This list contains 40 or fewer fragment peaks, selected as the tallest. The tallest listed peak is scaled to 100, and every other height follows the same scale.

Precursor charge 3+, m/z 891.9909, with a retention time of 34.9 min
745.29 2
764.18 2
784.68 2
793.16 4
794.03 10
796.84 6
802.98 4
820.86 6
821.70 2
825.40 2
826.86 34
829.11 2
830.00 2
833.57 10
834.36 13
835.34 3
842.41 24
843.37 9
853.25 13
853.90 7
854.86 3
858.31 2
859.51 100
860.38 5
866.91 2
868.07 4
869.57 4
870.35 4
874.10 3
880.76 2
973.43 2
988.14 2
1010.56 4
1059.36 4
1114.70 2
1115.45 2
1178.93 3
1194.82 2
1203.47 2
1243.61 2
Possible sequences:
1. AVEEQGDDQDS(+79.97)EKS(+79.97)KPAGS(+79.97)DGER (85%)
Elemental formula: C95H155N30O54P3 | Calculated monoisotopic mass: 2672.9518 Da | Cleavages seen: 2 of 22 | Taxon: Mus musculus | Observed mass: 2672.951 Da
Annotation: 859.51: precursor-H3PO4³⁺, 834.36: b22³⁺, 794.03: y13²⁺, 1010.56: y18-H3PO4²⁺

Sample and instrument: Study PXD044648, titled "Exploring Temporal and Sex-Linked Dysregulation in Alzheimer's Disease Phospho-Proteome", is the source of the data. Organism(s): Mus musculus. Conditions of this sample: material: hippocampus; time: 9 months of age; extract: TiO2-enriched phosphopeptides. Proteolytic enzyme: trypsin. Instrument used: LTQ Orbitrap Elite. Fragmentation used: CID. Expect fragment mass errors of up to 0.5 m/z.